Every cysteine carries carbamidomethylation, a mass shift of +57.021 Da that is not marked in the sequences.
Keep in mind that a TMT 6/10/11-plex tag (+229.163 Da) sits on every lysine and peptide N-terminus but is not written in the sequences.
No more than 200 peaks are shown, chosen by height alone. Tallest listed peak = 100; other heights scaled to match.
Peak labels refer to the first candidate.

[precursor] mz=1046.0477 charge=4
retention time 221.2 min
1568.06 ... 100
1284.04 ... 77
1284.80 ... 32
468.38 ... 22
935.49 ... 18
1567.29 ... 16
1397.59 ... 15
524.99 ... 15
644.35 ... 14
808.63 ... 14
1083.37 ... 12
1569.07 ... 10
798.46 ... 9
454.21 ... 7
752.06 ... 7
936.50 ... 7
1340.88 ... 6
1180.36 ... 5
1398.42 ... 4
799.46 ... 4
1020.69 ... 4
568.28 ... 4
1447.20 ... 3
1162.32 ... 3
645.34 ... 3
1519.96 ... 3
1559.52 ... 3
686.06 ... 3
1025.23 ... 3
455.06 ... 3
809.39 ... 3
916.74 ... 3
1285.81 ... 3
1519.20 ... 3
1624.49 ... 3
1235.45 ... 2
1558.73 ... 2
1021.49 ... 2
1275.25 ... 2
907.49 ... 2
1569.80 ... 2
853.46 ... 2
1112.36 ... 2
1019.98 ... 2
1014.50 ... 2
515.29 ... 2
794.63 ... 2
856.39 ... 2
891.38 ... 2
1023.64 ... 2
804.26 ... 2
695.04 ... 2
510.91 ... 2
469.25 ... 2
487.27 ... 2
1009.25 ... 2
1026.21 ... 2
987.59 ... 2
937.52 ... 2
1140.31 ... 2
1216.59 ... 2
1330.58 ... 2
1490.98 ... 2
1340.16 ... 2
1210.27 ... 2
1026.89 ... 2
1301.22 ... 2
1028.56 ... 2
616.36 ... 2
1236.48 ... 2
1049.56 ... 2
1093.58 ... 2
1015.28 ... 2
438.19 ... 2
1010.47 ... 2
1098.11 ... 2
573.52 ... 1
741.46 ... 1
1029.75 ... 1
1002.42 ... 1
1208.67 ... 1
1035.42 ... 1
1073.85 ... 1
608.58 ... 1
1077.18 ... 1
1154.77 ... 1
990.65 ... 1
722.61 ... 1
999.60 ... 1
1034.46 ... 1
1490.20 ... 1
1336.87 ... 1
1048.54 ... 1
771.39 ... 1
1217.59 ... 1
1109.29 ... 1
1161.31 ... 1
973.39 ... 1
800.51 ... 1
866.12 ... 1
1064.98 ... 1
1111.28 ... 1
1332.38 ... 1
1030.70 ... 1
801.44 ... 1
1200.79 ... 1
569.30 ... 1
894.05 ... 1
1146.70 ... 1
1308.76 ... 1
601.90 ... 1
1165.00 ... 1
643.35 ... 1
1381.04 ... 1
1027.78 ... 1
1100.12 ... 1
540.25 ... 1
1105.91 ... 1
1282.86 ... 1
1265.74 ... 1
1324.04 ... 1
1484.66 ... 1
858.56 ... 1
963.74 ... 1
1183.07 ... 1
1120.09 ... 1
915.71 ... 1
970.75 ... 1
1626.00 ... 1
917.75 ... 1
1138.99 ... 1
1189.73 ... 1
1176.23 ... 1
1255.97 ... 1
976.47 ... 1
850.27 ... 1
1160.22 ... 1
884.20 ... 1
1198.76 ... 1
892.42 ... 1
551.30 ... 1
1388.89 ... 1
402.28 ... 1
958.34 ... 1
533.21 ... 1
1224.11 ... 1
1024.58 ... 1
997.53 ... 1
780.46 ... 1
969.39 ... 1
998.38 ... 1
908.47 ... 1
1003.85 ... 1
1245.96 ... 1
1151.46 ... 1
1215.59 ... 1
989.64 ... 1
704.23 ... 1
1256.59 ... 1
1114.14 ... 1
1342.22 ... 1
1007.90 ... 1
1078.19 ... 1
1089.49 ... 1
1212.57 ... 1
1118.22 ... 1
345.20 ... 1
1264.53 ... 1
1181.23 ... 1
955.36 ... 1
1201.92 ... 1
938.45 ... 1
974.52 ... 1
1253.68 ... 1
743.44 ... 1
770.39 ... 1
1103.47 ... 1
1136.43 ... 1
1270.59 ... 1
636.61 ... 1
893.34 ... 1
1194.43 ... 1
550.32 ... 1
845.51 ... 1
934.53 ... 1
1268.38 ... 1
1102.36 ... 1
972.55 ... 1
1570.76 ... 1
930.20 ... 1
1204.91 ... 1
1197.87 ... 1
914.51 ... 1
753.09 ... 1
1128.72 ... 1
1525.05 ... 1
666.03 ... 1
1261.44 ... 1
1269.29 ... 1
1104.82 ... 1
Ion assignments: 916.74 is y14^2, 1235.45 is y19^2, 1284.04 is y20^2, 1397.59 is y22^2, 1567.29 is y26^2, 1083.37 is y27^3, 515.29 is b3, 644.35 is b4, 798.46 is b6, 935.49 is b7, 468.38 is b7^2, 524.99 is b8^2, 752.06 is b13^2, 808.63 is b14^2, 799.46 is b6 13C, 936.50 is b7 13C
Leading candidate: DGIEPGHIPGSVNIPFTEFLTSEGLEKSPEEIQR [0.99]
PTMs: only the fixed ones
Monoisotopic mass: 4180.1734 Da
Explained intensity: 37%
Protein match: 3-mercaptopyruvate sulfurtransferase (Mpst, P97532)
Location: 198-231
Species: Rattus norvegicus

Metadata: The sample was prepared from Rattus norvegicus. Sample details: strain: Han Wistar (RjHan:WI); time: 12 weeks on diet; diet: CDAA and CSAA animals mixed in one TMT plex. The sample was digested using trypsin. Tandem mass spectra were obtained on Orbitrap Fusion Lumos by means of CID fragmentation. Fragment tolerance: 0.5 m/z.